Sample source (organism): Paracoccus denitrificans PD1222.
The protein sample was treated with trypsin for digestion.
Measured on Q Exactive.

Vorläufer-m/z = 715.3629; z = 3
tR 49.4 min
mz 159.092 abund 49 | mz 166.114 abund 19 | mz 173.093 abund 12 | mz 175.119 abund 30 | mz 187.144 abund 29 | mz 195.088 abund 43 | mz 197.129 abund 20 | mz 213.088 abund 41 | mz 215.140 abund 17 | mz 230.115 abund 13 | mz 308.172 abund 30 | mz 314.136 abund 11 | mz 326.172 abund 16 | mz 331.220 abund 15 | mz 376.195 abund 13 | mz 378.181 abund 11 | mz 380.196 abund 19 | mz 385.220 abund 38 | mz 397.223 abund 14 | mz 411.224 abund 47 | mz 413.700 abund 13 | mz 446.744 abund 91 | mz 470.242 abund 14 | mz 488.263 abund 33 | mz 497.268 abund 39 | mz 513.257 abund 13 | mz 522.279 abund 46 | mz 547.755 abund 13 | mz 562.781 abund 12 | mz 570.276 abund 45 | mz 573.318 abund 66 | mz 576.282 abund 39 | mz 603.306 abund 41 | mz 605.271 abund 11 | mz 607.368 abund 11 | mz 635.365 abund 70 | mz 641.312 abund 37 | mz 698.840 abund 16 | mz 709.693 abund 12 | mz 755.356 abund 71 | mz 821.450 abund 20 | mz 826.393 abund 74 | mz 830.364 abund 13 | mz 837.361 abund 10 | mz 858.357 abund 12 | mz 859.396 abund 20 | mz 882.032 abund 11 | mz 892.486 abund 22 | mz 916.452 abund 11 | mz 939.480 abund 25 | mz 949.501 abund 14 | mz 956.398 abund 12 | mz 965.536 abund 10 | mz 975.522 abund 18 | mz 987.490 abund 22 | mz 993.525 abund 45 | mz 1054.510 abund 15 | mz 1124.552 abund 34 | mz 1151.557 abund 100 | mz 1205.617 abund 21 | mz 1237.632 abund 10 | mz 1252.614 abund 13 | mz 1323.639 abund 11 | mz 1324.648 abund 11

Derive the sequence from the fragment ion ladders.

The precursor, m/z 715.3629 with charge state 3+, has neutral mass 2143.067 Da.

y ions: C-terminus first, starting mass water plus a proton (19.018):
y1 175.119: +156.101 = R
y3 376.195: +201.076 = a mass that would fit N + S
y4 513.257: +137.062 = H
y5 570.276: +57.019 = G
y6 641.312: +71.036 = A
y7 755.356: +114.044 = N
y8 826.393: +71.037 = A
y9 939.480: +113.087 = L/I
y10 1054.510: +115.030 = D
y11 1151.557: +97.047 = P
y12 1252.614: +101.057 = T
y13 1323.639: +71.025 = A
Gap from the last y ion to MH+: 820.44 = a gap (residues unknown)

b ladder, starting at 1.007 for a proton, read from the N-terminus:
b? 385.220: +384.213 = a gap (residues unknown)
b? 522.279: +137.059 = H
b? 635.365: +113.086 = L/I
b? 821.450: +186.085 = W
b? 892.486: +71.036 = A
b? 993.525: +101.039 = T
b? 1205.617: +212.092 = a mass that would fit D + P

From these steps alone: [384.213]HLWATPDLANAGH[201.076]R. L = Leu or Ile.

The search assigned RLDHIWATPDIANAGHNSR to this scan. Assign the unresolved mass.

RLD accounts for the 384.213 gap (calc. 384.212).
NS accounts for the 201.076 gap (calc. 201.075).
The whole peptide comes to 2143.067 Da, against 2143.067 measured.

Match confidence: 0.99
Labelled peaks:
imm. W: 159.09
internal AT: 173.09
y(1): 175.12
internal GH: 195.09
internal PD: 213.09
internal TPD: 314.14
internal PDI: 326.17
y(3): 376.20
y(7)++: 378.18
b(3): 385.22
b(6)++: 411.22
y(8)++: 413.70
b(7)++: 446.74
y(9)++: 470.24
b(8)-H2O++: 488.26
b(8)++: 497.27
y(4): 513.26
b(4): 522.28
y(5): 570.28
y(11)++: 576.28
b(10)++: 603.31
a(5): 607.37
b(5): 635.37
y(6): 641.31
precursor-NH3+++: 709.69
y(7): 755.36
b(6): 821.45
y(8): 826.39
b(7): 892.49
y(9): 939.48
a(8): 965.54
b(8)-H2O: 975.52
b(8): 993.53
y(10): 1054.51
y(11): 1151.56
b(10): 1205.62
y(12): 1252.61
y(13): 1323.64
y(13) 13C: 1324.65